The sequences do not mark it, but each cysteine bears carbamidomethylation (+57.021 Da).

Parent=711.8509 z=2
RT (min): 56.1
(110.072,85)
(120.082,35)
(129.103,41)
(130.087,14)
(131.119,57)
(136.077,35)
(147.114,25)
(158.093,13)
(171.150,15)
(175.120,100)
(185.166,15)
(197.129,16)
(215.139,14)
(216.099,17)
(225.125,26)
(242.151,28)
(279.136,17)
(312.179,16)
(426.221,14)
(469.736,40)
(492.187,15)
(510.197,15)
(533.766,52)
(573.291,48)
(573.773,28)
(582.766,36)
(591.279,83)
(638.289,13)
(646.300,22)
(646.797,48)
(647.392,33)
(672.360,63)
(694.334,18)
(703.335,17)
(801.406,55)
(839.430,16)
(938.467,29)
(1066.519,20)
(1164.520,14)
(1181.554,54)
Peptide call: LQN(+0.98)GAHEVFNHR, 99%
Modified residues: deamidation on N3
Elemental formula: C61H91N21O19
Explained intensity: 69%
From protein: Quinone oxidoreductase (CRYZ, Q08257)
Location: 190-201
Measured neutral mass: 1421.687 Da
Residues the ladder does not order: L1-Q2, G4-A5
Fragment assignments: y1 = 175.120 | imm. H = 110.072 | y10++ = 591.279 | y5 = 672.360 | y6 = 801.406 | y10 = 1181.554 | y9++ = 533.766 | y4 = 573.291 | y11-NH3++ = 646.797 | y7++ = 469.736 | y10-NH3++ = 582.766 | imm. F = 120.082 | y7 = 938.467 | b2 = 242.151 | b2-NH3 = 225.125 | y11-H2O++ = 646.300 | y9 = 1066.519 | precursor-NH3++ = 703.335 | y2 = 312.179 | y10-NH3 = 1164.520 | y3 = 426.221 | y1-NH3 = 158.093

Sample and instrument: Species sampled: Homo sapiens. Peptide fragmentation: HCD.